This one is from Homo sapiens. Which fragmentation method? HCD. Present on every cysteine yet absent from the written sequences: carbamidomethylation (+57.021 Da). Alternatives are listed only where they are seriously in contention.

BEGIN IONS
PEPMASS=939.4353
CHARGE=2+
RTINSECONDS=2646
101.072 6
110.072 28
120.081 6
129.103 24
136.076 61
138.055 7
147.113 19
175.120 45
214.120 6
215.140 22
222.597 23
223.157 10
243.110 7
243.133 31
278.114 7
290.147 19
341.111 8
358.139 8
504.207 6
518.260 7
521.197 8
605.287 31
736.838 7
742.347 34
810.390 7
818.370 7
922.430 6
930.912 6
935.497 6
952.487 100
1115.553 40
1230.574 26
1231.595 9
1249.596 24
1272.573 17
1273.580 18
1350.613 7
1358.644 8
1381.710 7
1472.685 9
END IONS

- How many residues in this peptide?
  Peptide length = 15 residues.

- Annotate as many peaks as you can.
  y1 +R	175.120
y2 +D	290.147
y4 +VE	518.260
y5 +S	605.287
y6 +H	742.347
y8 +PI	952.487
y9 +Y	1115.553
y10 +D	1230.574
y11 +Q	1358.644
y12 +N	1472.685
y12^2	736.838
y13^2 +Y	818.370
b2 +EL	243.133
b10	1273.580
a2	215.140
parent-NH3^2	930.912
int(NQ)	243.110
int(YN)	278.114
int(NQD)	358.139
int(QDYP)	504.207
int(YNQD)	521.197
imm. Q	101.072
imm. H	110.072
imm. Y	136.076

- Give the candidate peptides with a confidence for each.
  {"ELYNQDYPIHSVEDR": 0.99}

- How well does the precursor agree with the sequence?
  theoretical_mz=939.4369; error=-1.7 ppm.